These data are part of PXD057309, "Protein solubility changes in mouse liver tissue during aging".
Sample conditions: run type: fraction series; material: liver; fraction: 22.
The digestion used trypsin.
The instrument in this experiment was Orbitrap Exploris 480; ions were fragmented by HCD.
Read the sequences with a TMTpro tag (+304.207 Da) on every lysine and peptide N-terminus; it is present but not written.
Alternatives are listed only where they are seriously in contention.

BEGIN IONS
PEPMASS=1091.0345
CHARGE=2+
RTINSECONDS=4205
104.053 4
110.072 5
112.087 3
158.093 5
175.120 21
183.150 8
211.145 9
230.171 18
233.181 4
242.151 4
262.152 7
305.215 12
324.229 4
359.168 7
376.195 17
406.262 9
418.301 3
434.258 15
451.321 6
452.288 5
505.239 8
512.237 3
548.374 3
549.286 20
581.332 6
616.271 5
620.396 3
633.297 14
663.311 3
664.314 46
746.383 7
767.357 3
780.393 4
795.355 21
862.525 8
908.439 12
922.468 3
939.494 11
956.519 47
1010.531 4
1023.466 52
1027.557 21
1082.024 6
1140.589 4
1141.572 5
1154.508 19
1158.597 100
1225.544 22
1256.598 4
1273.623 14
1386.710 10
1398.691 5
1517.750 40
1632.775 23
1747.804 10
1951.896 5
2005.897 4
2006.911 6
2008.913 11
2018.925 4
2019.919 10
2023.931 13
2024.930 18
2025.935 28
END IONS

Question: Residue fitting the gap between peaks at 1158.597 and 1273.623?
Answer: That is a gap of 115.026, so it matches aspartate (D) (residue mass 115.027).

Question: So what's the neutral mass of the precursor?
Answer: Neutral mass = 2 × (m/z − 1.00728) = 2180.054 Da.

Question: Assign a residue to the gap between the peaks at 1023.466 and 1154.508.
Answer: A difference of 131.042 is observed; it matches methionine (M), residue mass 131.040.

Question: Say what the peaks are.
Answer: 175.12 is y1, 262.15 is y2, 376.20 is y3, 505.24 is y4, 633.30 is y5, 746.38 is y6, 956.52 is y8, 1027.56 is y9, 1158.60 is y10, 1273.62 is y11, 1386.71 is y12, 1517.75 is y13, 1632.78 is y14, 1747.80 is y15, 434.26 is b1, 549.29 is b2, 664.31 is b3, 795.36 is b4, 908.44 is b5, 1023.47 is b6, 1154.51 is b7, 1225.54 is b8, 158.09 is y1-NH3, 359.17 is y3-NH3, 616.27 is y5-NH3, 939.49 is y8-NH3, 1010.53 is y9-NH3, 1140.59 is y10-H2O, 1141.57 is y10-NH3, 1256.60 is y11-NH3, 406.26 is a1, 767.36 is a4, 1082.02 is p-H2O++, 183.15 is internal PL-CO, 211.15 is internal PL, 242.15 is internal LQ, 324.23 is internal PLL, 452.29 is internal PLLQ, 581.33 is internal PLLQE, 104.05 is immonium M, 112.09 is immonium R-NH3, 305.22 is intact tag

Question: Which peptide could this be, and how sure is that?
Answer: EDDMLDMAPLLQENSR
Assignment confidence: 99%

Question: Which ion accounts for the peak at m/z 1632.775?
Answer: It is y14 at m/z 1632.775: the last 14 residues (DMLDMAPLLQENSR), charge 1+.

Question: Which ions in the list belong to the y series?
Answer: y1, y2, y3, y4, y5, y6, y8, y9, y10, y11, y12, y13, y14 and y15.

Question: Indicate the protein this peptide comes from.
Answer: Ferredoxin-2, mitochondrial (Fdx2, Q9CPW2), residues 124 to 139 (shared; other genes: 1).